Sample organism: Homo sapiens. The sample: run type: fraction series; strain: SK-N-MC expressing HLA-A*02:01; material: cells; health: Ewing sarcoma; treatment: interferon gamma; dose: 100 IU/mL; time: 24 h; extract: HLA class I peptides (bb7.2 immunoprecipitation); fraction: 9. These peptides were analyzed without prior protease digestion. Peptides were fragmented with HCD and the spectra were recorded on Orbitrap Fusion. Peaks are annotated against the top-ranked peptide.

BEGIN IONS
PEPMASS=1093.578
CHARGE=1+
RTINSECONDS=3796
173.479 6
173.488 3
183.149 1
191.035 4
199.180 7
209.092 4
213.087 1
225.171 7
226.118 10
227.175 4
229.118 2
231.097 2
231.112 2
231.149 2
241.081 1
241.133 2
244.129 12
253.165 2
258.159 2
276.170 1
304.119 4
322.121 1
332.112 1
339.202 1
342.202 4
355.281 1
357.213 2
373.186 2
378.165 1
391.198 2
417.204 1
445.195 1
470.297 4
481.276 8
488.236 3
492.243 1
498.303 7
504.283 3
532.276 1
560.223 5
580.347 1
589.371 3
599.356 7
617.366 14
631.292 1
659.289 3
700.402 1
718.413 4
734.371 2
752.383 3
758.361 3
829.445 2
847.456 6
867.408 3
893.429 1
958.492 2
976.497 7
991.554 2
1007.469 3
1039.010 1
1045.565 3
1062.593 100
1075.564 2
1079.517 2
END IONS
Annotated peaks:
- y6, 752.383
- y7 +D, 867.408
- b2 +IL, 227.175
- b3 +D, 342.202
- b4 +K, 470.297
- b5 +F, 617.366
- b6 +T, 718.413
- b7 +E, 847.456
- b8 +E, 976.497
- y2-H2O, 229.118
- y6-H2O, 734.371
- b5-H2O, 599.356
- b6-H2O, 700.402
- b7-H2O, 829.445
- b8-H2O, 958.492
- a2, 199.180
- a5, 589.371
- p-H2O, 1075.564
- internal-LDK, 357.213
- internal-FTE, 378.165
- internal-DKF, 391.198
- internal-DKFT, 492.243
- internal-LDKF, 504.283
Match: ILDKFTEEV 99%
Modified residues: none
Molecular formula: C50H80N10O17
Calculated mass: 1092.5703 Da
Intensity explained: 28%
Bond coverage: 7 of 8
From protein: 4-trimethylaminobutyraldehyde dehydrogenase (ALDH9A1, P49189)
Taxon: Homo sapiens
Measured neutral mass: 1092.571 Da